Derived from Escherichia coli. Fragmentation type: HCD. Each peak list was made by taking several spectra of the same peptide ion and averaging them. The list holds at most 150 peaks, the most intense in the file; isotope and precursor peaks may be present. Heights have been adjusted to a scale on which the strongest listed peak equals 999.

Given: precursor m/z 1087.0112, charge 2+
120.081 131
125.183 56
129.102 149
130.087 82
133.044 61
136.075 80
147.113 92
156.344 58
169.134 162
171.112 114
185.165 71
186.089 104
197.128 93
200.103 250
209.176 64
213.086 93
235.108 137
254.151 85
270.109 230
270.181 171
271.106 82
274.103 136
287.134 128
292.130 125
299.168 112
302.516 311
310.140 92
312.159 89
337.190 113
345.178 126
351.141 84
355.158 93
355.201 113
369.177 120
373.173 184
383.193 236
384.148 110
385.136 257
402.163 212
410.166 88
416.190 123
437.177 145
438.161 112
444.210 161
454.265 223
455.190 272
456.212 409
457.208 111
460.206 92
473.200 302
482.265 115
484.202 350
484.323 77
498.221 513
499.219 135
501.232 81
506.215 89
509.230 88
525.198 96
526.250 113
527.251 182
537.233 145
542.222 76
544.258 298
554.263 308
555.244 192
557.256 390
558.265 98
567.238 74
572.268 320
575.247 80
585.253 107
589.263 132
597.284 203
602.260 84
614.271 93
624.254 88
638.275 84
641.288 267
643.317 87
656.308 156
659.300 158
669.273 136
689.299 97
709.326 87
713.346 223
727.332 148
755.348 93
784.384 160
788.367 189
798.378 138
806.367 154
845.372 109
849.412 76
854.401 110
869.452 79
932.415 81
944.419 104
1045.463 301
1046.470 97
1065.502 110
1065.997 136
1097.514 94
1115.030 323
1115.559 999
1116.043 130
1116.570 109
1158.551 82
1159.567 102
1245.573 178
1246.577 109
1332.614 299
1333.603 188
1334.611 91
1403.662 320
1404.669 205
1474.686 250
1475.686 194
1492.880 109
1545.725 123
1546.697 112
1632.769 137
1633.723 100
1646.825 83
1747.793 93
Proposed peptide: VPDGLDSAAASSITC(mmts)AGVTTYK
ID confidence: fairly high
Modifications: methylthio (MMTS) blocking on C15
Chemical formula: C91H149N23O34S2
Cleavages seen: 7 of 21
Protein match: Alcohol dehydrogenase, propanol-preferring (adhP, P39451)
Residues: 131-152
Peak identities:
147.113,y1
197.128,b2
312.159,b3
369.177,b4
482.265,b5
597.284,b6
755.348,b8
129.102,y1-H2O
130.087,y1-NH3
169.134,a2
454.265,a5
136.075,immonium Y